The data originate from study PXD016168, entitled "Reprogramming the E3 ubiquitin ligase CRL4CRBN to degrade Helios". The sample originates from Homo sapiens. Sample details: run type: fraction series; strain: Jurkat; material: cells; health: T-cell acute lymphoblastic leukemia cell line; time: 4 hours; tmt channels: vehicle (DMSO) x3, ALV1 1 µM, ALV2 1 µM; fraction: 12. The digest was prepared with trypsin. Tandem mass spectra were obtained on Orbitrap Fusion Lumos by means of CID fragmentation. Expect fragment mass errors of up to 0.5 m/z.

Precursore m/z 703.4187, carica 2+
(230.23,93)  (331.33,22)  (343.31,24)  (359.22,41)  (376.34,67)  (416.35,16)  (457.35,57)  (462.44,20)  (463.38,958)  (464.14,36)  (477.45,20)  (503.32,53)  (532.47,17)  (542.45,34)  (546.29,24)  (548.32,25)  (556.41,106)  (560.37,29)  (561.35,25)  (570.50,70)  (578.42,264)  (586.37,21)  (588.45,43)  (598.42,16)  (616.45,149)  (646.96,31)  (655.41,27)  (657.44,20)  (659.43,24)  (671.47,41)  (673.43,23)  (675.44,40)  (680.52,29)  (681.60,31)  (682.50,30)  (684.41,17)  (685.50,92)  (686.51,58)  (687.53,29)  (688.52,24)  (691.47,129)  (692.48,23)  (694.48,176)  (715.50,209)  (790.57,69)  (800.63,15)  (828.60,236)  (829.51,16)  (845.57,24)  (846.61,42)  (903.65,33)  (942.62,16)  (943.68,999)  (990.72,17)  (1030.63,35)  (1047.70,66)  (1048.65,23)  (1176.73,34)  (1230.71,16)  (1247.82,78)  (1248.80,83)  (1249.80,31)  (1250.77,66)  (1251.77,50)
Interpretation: (+229.16)-EGSLVIN(+0.98)SK(+229.16)
Estimated probability: 99%
Mods: a TMT 6/10/11-plex tag on the N-terminus, deamidation on N7 and a TMT 6/10/11-plex tag on K9 | Share of listed intensity explained: 70% | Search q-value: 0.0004 | Protein match: FACT complex subunit SPT16 (SUPT16H, Q9Y5B9) | Location: 358-366 | Organism: Homo sapiens | Observed mass: 1404.823 Da | Residues whose order the peaks leave open: none
Peak assignments: 331.33 a1; 359.22 b1; 376.34 y1; 416.35 b2; 463.38 y2; 503.32 b3; 560.37 y3-18; 578.42 y3; 588.45 a4; 598.42 b4-18; 616.45 b4; 673.43 y4-18; 691.47 y4; 692.48 y4 isotope; 694.48 p-18^2+; 715.50 b5; 790.57 y5; 828.60 b6; 829.51 b6 isotope; 903.65 y6; 943.68 b7; 1047.70 y8; 1048.65 y8 isotope